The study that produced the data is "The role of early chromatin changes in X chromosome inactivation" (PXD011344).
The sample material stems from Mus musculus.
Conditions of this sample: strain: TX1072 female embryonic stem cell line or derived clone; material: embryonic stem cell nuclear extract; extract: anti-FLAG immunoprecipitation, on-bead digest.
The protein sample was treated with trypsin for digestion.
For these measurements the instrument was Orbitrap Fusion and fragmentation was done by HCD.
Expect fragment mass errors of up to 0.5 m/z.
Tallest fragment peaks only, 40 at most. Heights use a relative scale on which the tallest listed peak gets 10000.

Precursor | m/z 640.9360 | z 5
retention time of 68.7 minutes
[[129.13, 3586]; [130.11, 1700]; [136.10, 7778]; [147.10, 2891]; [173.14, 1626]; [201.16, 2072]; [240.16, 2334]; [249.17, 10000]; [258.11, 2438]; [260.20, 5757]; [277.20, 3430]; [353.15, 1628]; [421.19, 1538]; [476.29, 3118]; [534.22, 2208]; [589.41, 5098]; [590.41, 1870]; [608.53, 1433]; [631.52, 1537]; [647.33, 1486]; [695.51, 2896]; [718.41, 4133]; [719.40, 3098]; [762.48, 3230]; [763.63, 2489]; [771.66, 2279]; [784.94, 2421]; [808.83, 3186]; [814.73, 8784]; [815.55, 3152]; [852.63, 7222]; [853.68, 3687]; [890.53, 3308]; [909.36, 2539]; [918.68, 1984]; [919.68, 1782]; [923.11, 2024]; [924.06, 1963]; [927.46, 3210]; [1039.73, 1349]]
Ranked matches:
1) LYEQILAENEKLKAQLHDTNMELTDLK | 0.90
Mods: none
Molecular formula: C140H230N36O47S
Matched intensity: 51%
Bond coverage: 8 of 26
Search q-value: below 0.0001
Protein match: Protein phosphatase 1 regulatory subunit 12A (Ppp1r12a, Q9DBR7)
Position in protein: 934-960
Species: Mus musculus
Explained peaks: 147.10: y1; 260.20: y2; 476.29: y4; 589.41: y5; 718.41: y6; 277.20: b2; 534.22: b4; 647.33: b5; 909.36: b23(3+); 129.13: y1-H2O; 249.17: a2; 784.94: b20(3+) or y20-H2O(3+); 814.73: y21(3+) or y14(2+); 136.10: immonium Y; 590.41: y5 iso1